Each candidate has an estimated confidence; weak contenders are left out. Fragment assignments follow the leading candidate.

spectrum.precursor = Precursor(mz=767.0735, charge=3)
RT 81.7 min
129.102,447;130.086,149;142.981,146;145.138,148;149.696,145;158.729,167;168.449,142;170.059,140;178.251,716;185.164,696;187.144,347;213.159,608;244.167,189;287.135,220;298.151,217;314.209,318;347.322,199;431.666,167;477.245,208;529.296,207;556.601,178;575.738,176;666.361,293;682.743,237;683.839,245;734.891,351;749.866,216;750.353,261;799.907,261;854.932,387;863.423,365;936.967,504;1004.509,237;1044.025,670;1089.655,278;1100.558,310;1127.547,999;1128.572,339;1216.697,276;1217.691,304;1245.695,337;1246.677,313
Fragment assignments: y1-H2O+ at 129.102 | y1-NH3+ at 130.086 | a2+ at 185.164 | b2+ at 213.159 | b3+ at 314.209 | y5+ at 529.296 | y6+ at 666.361 | y12-NH3++ at 683.839 | y13++ at 749.866 | y15-NH3++ at 854.932 | y15++ at 863.423 | y16++ at 936.967 | y18++ at 1044.025 | y19++ at 1100.558 | y10+ at 1127.547
Peptide matches:
* VLTLFQVDQKPSNYHGPIDK (prob. 90%)
Calculated mass: 2298.2008 Da | Precursor mass error: -0.9 ppm | Matched intensity: 49% | Cleavages seen: 9 of 19 | Measured neutral mass: 2298.199 Da | Order not shown by the fragments: Q6-V7, D8-K10, P11-Y14, G16-K20

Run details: The protease here was trypsin. Fragmentation used: HCD.